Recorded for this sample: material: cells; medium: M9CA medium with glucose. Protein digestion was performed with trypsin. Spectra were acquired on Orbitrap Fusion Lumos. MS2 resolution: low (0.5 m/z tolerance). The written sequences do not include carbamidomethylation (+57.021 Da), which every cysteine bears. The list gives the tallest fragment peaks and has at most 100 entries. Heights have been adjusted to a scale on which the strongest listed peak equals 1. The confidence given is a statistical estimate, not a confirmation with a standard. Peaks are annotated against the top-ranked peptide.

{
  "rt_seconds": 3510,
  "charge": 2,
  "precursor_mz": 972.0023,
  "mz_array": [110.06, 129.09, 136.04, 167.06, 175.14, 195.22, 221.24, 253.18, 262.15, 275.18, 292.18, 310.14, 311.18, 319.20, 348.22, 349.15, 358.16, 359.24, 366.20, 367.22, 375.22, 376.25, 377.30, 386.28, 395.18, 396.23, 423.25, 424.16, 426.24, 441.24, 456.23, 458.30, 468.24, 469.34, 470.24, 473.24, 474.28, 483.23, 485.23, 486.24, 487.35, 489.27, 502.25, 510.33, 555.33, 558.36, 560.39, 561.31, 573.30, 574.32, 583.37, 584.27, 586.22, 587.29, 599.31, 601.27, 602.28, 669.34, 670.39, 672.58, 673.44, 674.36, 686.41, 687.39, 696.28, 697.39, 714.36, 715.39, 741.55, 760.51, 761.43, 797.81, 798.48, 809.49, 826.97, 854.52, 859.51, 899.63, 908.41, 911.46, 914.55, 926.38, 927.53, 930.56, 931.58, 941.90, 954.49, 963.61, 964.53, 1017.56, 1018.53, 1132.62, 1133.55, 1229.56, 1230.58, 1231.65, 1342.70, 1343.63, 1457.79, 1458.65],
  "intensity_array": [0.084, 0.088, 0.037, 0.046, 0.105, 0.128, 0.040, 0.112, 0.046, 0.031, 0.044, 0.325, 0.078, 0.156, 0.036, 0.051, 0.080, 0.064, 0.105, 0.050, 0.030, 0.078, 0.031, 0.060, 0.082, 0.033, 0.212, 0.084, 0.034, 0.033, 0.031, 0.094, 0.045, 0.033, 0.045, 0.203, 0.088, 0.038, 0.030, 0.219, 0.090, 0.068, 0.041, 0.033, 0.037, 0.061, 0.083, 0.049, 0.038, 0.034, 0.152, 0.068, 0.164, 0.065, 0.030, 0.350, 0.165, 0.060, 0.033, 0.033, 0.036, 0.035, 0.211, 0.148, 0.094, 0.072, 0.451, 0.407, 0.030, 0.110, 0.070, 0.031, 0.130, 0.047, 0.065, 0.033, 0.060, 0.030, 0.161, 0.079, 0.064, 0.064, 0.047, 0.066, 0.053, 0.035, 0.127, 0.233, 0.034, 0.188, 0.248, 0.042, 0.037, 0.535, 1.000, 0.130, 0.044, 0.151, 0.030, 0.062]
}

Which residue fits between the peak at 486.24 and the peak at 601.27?
Spacing 115.03 -> aspartate (D), residue mass 115.03.

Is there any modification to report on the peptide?
No reportable modification.

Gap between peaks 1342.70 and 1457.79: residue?
The separation is 115.09, consistent with aspartate (D) at residue mass 115.03.

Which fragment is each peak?
110.06 (H immonium); 136.04 (Y immonium); 175.14 (y1); 262.15 (y2); 275.18 (b2-NH3); 292.18 (b2); 349.15 (b3); 358.16 (y3-H2O); 376.25 (y3); 458.30 (a4); 468.24 (b4-H2O); 486.24 (b4); 487.35 (b4 13C); 489.27 (y4); 560.39 (y5); 573.30 (a5); 583.37 (b5-H2O or b11-H2O^2); 601.27 (b5); 602.28 (b5 13C); 673.44 (y6); 686.41 (a6); 696.28 (b6-H2O); 714.36 (b6); 760.51 (y7); 761.43 (y7 13C); 859.51 (y8); 908.41 (b8-H2O); 926.38 (b8); 927.53 (b8 13C); 930.56 (y9); 1017.56 (y10); 1132.62 (y11); 1133.55 (y11 13C); 1229.56 (y12); 1342.70 (y13); 1457.79 (y14)

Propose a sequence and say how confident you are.
KYGHDIPDSAVSLAINSR - 99%

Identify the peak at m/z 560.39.
m/z 560.39 is y5: the last 5 residues (AINSR), charge 1+.

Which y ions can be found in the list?
y1, y2, y3, y4, y5, y6, y7, y8, y9, y10, y11, y12, y13 and y14.